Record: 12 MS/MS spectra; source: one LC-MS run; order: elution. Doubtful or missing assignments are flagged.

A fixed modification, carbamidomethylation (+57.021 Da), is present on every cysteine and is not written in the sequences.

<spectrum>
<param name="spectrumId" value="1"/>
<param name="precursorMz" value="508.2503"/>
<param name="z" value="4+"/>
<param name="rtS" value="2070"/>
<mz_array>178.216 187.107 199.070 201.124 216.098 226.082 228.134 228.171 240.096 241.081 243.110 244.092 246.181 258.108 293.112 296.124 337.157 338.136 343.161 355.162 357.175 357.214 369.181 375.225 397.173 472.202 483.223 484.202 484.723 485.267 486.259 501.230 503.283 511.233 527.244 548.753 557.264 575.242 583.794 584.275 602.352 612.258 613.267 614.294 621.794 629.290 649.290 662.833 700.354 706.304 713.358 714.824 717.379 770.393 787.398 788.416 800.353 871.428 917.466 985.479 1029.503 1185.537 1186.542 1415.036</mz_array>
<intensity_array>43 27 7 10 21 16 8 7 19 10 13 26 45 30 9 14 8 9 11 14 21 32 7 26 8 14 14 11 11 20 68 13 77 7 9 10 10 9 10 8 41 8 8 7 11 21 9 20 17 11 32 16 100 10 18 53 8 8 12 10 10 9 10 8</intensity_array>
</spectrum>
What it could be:
#1 NEKEQK(+114.04)NQEADVQEVK (0.99)
Chemical formula: C82H136N26O34; Theoretical neutral mass: 2028.9712 Da; Intensity explained: 72%; Taxon: Homo sapiens; Order not fixed by the main ion series: N1-E2, K3-E4, V15-K16
Peak annotations: [(717.379, "y6"), (503.283, "y4"), (486.259, "y4-NH3"), (788.416, "y7"), (246.181, "y2"), (602.352, "y5"), (357.214, "y3-H2O"), (258.108, "int EQ"), (244.092, "b2"), (375.225, "y3"), (629.290, "b5"), (357.175, "int VQE"), (216.098, "a2"), (485.267, "y4-H2O"), (240.096, "int EQ-H2O"), (700.354, "y6-NH3"), (226.082, "b2-H2O"), (714.824, "b11^2+"), (472.202, "int DVQE"), (355.162, "b3-NH3"), (483.223, "b4-H2O"), (501.230, "b4"), (243.110, "int NQ"), (917.466, "y8"), (484.202, "b4-NH3"), (343.161, "int DVQ"), (484.723, "b7-NH3^2+"), (706.304, "b11-NH3^2+"), (621.794, "b9^2+"), (557.264, "b8^2+"), (548.753, "b8-NH3^2+"), (985.479, "b7"), (871.428, "b6"), (612.258, "b5-NH3"), (228.134, "int VQ"), (228.171, "y2-H2O"), (614.294, "int EQK(+114.04)N")]

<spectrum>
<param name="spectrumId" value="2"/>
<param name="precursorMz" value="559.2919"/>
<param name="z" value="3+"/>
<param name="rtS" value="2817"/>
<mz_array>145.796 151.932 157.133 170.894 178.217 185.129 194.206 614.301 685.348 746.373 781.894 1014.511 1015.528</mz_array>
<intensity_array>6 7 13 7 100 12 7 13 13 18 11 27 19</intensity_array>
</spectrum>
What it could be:
#1 LASNYISK(+114.04)AGICHK (0.90)
Chemical formula: C72H118N22O22S; Theoretical neutral mass: 1674.8512 Da; Intensity explained: 42%; Taxon: Homo sapiens; Order not fixed by the main ion series: S3-I6, S7-K8, G10-K14
Peak annotations: [(1014.511, "y8"), (746.373, "y12^2+"), (685.348, "y6"), (157.133, "a2"), (614.301, "y5"), (185.129, "b2"), (781.894, "y13^2+")]

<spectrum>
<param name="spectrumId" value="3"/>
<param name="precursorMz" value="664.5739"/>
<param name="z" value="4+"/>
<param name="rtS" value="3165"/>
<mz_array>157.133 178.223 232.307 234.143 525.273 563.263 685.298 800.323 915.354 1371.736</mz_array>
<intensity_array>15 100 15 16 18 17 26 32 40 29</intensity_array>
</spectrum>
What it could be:
#1 ALK(+114.04)PSVKVYAAEPSNADDCYQSK (0.45)
#2 ALKPSVK(+114.04)VYAAEPSNADDCYQSK (0.40)
These differ only in where the modification sits.
Taxon: Homo sapiens
Peak annotations under the best match: [(915.354, "y7"), (800.323, "y6"), (1371.736, "b12"), (685.298, "y5"), (525.273, "y4"), (234.143, "y2"), (157.133, "a2")]

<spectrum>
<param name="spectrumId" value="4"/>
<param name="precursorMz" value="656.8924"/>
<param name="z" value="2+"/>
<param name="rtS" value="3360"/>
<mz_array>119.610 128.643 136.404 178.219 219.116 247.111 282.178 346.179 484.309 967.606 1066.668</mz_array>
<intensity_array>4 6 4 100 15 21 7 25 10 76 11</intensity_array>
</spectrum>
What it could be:
#1 M(+15.99)VVPAALK(+114.04)VVR (0.60)
Peak annotations: [(967.606, "y8"), (346.179, "b3"), (247.111, "b2"), (219.116, "a2"), (1066.668, "y9"), (484.309, "y8^2+")]

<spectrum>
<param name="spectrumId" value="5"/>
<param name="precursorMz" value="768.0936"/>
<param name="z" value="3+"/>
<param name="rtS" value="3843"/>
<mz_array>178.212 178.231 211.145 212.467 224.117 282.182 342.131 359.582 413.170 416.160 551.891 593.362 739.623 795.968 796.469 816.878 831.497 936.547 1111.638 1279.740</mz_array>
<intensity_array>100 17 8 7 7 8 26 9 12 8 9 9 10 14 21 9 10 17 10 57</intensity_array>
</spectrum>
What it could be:
#1 (+42.01)-SETAPLAPTIPAPAEKTPVK(+114.04)K (0.60)
#2 (+42.01)-SETAPLAPTIPAPAEK(+114.04)TPVKK (0.30)
These differ only in where the modification sits.
Taxon: Homo sapiens
Peak annotations under the best match: [(1279.740, "y11"), (342.131, "b3-H2O"), (796.469, "y14^2+ isotope"), (936.547, "y17^2+"), (795.968, "y14^2+"), (413.170, "b4-H2O"), (1111.638, "y9"), (831.497, "y15^2+"), (282.182, "int APL")]

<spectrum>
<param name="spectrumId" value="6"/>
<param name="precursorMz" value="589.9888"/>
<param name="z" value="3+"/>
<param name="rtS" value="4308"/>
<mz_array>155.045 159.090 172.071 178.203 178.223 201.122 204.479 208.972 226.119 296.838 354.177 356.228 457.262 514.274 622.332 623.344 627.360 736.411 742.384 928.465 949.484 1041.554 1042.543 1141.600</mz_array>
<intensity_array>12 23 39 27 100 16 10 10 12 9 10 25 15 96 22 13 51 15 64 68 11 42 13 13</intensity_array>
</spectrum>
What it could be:
#1 GNVTIK(+114.04)LWDIGGQPR (0.45)
#2 GNVTIK(+114.04)IWDIGGQPR (0.45)
These differ only by I and L, which have the same mass.
Peak annotations under the best match: [(514.274, "y5"), (928.465, "y8"), (742.384, "y7"), (627.360, "y6"), (1041.554, "y9"), (172.071, "b2"), (356.228, "int IK(+114.04)"), (159.090, "immonium W"), (201.122, "int VT"), (1141.600, "b9"), (155.045, "b2-NH3"), (226.119, "int QP"), (354.177, "b4-H2O")]

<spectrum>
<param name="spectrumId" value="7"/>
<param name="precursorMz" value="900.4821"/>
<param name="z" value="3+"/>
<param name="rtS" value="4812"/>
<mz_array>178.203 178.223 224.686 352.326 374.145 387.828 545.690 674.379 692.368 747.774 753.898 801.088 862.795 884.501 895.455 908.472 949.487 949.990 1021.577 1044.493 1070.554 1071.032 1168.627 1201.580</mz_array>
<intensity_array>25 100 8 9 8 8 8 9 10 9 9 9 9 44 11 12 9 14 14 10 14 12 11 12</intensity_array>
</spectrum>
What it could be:
#1 LSVFLK(+114.04)KQEESQFHPLEWLAR (0.75)
#2 LSVFLKK(+114.04)QEESQFHPLEWLAR (0.10)
These differ only in where the modification sits.
Taxon: Homo sapiens
Peak annotations under the best match: [(884.501, "y7"), (1021.577, "y8"), (1070.554, "y16^2+"), (949.990, "y15^2+ isotope"), (908.472, "b14^2+"), (1168.627, "y9"), (692.368, "y11^2+"), (949.487, "y15^2+"), (862.795, "y20^3+")]

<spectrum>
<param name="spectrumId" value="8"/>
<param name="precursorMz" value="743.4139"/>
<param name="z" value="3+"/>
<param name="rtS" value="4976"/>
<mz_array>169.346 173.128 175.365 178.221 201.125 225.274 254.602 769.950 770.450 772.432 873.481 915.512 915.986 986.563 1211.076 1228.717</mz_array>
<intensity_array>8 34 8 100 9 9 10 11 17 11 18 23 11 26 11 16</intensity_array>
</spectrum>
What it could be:
#1 SLQETIQSLK(+114.04)LTNQELLR (0.90)
Chemical formula: C95H166N28O33; Theoretical neutral mass: 2227.2172 Da; Intensity explained: 44%; Taxon: Homo sapiens; Order not fixed by the main ion series: S1-L2, Q3-L9, N13-R18
Peak annotations: [(173.128, "a2"), (986.563, "y8"), (873.481, "y7"), (770.450, "y12-H2O^2+ isotope"), (1228.717, "y9"), (772.432, "y6"), (769.950, "y12-H2O^2+"), (201.125, "b2")]

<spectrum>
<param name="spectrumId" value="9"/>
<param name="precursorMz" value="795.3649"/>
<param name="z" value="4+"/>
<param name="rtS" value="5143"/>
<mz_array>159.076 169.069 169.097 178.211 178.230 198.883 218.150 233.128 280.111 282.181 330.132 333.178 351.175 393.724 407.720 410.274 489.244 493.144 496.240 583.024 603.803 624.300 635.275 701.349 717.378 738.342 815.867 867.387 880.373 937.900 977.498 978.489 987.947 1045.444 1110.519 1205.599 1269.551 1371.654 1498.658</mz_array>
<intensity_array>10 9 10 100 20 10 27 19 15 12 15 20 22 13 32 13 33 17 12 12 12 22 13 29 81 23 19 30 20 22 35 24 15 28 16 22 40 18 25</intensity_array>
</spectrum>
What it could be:
#1 CFKPALPYLDVDMMDICK(+114.04)ENGAYDAK (0.99)
Chemical formula: C138H212N34O44S4; Theoretical neutral mass: 3177.4280 Da; Intensity explained: 59%; Taxon: Homo sapiens; Order not fixed by the main ion series: C1-L6, L9-D10, M13-I16, C17-K18, G21-A22, A25-K26
Peak annotations: [(717.378, "b6"), (1269.551, "y10"), (977.498, "b8"), (489.244, "b8^2+"), (407.720, "b7^2+"), (867.387, "y8"), (701.349, "b12-H2O^2+"), (218.150, "y2"), (738.342, "y7"), (1205.599, "b10"), (624.300, "y6"), (937.900, "y15^2+"), (880.373, "y14^2+"), (333.178, "y3"), (493.144, "int DMMD"), (330.132, "int DVD"), (280.111, "a2"), (635.275, "y10^2+"), (410.274, "int KPAL"), (282.181, "int PAL"), (496.240, "y4"), (169.097, "int PA")]

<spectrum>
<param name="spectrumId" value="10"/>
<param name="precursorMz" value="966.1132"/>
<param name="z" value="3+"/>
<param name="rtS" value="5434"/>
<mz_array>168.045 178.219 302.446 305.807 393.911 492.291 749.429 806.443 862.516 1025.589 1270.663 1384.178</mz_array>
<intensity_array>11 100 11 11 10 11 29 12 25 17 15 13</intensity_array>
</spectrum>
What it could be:
#1 NYCSQK(+114.04)SLNEASMDEYLGSLGLFR (0.60)
Peak annotations: [(749.429, "y7"), (862.516, "y8"), (1025.589, "y9"), (492.291, "y4")]

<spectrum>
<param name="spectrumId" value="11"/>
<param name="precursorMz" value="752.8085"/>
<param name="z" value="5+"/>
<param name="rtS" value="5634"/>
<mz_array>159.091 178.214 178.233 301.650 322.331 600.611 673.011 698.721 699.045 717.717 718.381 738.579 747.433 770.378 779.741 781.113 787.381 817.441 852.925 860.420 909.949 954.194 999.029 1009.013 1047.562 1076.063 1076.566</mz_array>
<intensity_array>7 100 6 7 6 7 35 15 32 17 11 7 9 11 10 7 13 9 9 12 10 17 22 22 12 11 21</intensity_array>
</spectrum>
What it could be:
#1 SLLETNEIPSLILWGPPGCGK(+114.04)TTLAHIIASNSKK (0.45)
#2 SLLETNEIPSLILWGPPGCGKTTLAHIIASNSK(+114.04)K (0.10)
These differ only in where the modification sits.
Peak annotations under the best match: [(999.029, "y18^2+"), (1076.566, "y20^2+ isotope"), (954.194, "y26^3+"), (717.717, "y20^3+"), (698.721, "y19^3+"), (787.381, "b7"), (1047.562, "y19^2+"), (1076.063, "y20^2+"), (779.741, "y21^3+"), (817.441, "y22^3+"), (747.433, "y7"), (159.091, "immonium W")]

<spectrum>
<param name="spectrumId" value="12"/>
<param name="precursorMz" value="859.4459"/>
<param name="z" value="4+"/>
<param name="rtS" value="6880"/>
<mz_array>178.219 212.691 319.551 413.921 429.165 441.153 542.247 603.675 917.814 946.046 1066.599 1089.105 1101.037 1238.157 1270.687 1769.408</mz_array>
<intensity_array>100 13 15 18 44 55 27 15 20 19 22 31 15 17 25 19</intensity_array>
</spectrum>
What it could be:
#1 (+42.01)-AEEGIAAGGVM(+15.99)DVNTALQEVLK(+114.04)TALIHDGLAR (0.60)
Peak annotations: [(429.165, "b4"), (1089.105, "y19^2+"), (542.247, "b5"), (1066.599, "y10"), (917.814, "y25^3+"), (946.046, "y16^2+")]

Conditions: Species of origin: Homo sapiens. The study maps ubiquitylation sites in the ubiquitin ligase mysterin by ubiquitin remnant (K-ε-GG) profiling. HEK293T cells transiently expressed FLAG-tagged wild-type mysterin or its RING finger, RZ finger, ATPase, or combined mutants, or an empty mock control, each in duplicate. Sample details: strain: HEK293T; material: cells; genotype: mysterin RING finger and RZ finger mutant (H4014N/H4509A) overexpression; extract: K-ε-GG ubiquitin remnant peptide enrichment. For digestion, trypsin was used. Spectra from Orbitrap Fusion Lumos, fragmentation method HCD.